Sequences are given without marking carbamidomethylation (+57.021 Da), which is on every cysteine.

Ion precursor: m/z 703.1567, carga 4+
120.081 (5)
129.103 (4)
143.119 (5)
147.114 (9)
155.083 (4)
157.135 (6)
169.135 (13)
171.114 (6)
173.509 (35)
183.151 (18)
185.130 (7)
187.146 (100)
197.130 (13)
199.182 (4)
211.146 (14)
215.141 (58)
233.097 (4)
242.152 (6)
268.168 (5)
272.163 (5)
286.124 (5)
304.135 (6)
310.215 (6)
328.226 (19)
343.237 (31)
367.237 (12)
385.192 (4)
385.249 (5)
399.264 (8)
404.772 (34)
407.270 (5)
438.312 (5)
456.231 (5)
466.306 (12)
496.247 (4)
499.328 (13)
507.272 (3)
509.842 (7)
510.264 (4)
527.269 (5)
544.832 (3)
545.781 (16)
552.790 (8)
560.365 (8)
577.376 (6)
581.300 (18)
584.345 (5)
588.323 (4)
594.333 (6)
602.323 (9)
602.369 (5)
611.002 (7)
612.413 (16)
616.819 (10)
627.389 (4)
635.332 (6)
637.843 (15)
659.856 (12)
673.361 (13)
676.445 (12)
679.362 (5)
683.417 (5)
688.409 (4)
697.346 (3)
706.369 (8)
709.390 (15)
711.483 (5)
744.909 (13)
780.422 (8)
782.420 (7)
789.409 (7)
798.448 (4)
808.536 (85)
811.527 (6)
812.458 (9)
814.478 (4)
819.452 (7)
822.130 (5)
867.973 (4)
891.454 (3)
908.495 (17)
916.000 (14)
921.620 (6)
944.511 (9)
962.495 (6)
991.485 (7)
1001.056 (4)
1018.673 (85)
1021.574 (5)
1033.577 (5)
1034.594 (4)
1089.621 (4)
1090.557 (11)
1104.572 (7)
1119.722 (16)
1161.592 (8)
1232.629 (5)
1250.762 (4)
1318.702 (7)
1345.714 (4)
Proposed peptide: TIIAGAGGAAHLPGMVAAMTPLPVIGVPVK (high)
PTMs: none | Theoretical neutral mass: 2808.5758 Da | Precursor mass error: +7.8 ppm | Explained intensity: 65% | Backbone bonds with an ion: 18 of 29 | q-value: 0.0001 | From protein: Phosphoribosylaminoimidazole carboxylase (ADE2, P21264) | Position in protein: 460-489 | Organism: Saccharomyces cerevisiae | Measured neutral mass: 2808.598 Da | Order not fixed by the main ion series: T1-I2, G5-G7, G8-G14, G26-V27, P28-V29
Peak annotations: {"129.10": "y(1)-H2O", "143.12": "internal VA-CO", "147.11": "y(1)", "155.08": "internal PG", "157.14": "internal IA-CO", "171.11": "internal VA", "183.15": "internal LP-CO", "185.13": "internal IA", "187.15": "a(2)", "197.13": "b(2)-H2O", "211.15": "internal LP", "215.14": "b(2)", "233.10": "internal MT", "242.15": "internal IAG", "268.17": "internal LPG", "286.12": "internal PGM", "304.14": "internal AMT", "310.22": "b(3)-H2O", "328.23": "b(3)", "343.24": "y(3)", "367.24": "internal PVIG", "385.19": "internal PGMV", "399.26": "b(4)", "404.77": "y(8)^2", "407.27": "internal PLPV", "456.23": "internal PGMVA", "466.31": "internal PVIGV", "499.33": "y(5)", "509.84": "y(10)^2", "527.27": "internal PGMVAA", "560.37": "y(11)^2", "577.38": "internal PLPVIG", "584.35": "b(7)", "594.33": "b(14)^2", "612.41": "y(6)", "659.86": "b(15)^2", "688.41": "y(14)-NH3^2", "709.39": "b(16)^2", "711.48": "y(7)", "744.91": "b(17)^2", "780.42": "b(18)^2", "808.54": "y(8)", "921.62": "y(9)", "1018.67": "y(10)", "1119.72": "y(11)", "1250.76": "y(12)", "1318.70": "b(15)"}

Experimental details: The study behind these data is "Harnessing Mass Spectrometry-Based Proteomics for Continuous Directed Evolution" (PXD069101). The analysed material came from Saccharomyces cerevisiae. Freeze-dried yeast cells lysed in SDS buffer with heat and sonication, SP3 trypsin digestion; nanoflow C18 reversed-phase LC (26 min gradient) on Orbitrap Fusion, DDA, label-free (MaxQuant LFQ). Sample details: method: nano C18 LC, Orbitrap Fusion DDA, label-free. Digestion protease: trypsin. Fragmentation method: HCD.